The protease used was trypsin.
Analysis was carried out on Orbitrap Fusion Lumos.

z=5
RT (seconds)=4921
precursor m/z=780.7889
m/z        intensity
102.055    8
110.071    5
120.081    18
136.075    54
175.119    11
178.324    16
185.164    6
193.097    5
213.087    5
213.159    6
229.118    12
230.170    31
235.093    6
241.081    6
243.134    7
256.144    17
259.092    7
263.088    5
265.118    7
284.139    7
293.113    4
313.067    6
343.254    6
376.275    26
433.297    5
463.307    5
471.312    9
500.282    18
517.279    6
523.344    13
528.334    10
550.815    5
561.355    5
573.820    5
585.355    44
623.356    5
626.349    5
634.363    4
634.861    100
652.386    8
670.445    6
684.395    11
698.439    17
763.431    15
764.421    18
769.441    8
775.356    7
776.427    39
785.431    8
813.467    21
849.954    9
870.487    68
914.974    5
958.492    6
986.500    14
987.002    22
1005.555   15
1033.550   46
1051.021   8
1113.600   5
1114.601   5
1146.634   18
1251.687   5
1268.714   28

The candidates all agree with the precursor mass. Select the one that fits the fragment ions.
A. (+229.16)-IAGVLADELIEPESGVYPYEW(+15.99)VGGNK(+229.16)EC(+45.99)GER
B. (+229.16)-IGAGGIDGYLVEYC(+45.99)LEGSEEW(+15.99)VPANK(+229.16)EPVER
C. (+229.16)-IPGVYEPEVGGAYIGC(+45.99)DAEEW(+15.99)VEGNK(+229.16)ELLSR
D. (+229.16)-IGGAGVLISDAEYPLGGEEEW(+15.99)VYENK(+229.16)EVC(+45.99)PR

Answer: B, (+229.16)-IGAGGIDGYLVEYC(+45.99)LEGSEEW(+15.99)VPANK(+229.16)EPVER. b and y ions matched: 3 for A, 19 for B, 3 for C and 4 for D.

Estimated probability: 0.90
Fragment assignments: 634.86 -> y9++ | 870.49 -> b8 | 136.08 -> imm(Y) | 1033.55 -> b9 | 585.36 -> b5 | 776.43 -> y11-H2O++ | 230.17 -> tag ion | 1268.71 -> y9 | 987.00 -> y15++ M+1 | 813.47 -> b7 | 1146.63 -> b10 | 500.28 -> y4 | 698.44 -> b6 | 1005.56 -> a9 | 986.50 -> y15++ | 229.12 -> internal ID | 175.12 -> y1 | 684.40 -> y10++ | 528.33 -> b4 | 849.95 -> y12++ | 471.31 -> b3 | 1051.02 -> y16++ | 102.06 -> imm(E) | 769.44 -> internal PANK(+229.16)E | 785.43 -> y11++ | 243.13 -> internal LE | 259.09 -> internal EE | 265.12 -> internal EY-CO | 670.45 -> a6 | 313.07 -> internal YC(+45.99) | 241.08 -> internal EE-H2O | 213.16 -> internal LV | 343.25 -> b1 | 185.16 -> internal LV-CO | 235.09 -> internal C(+45.99)L-CO | 550.82 -> y7++ | 626.35 -> y9-NH3++ | 1251.69 -> y9-NH3 | 263.09 -> internal C(+45.99)L | 293.11 -> internal EY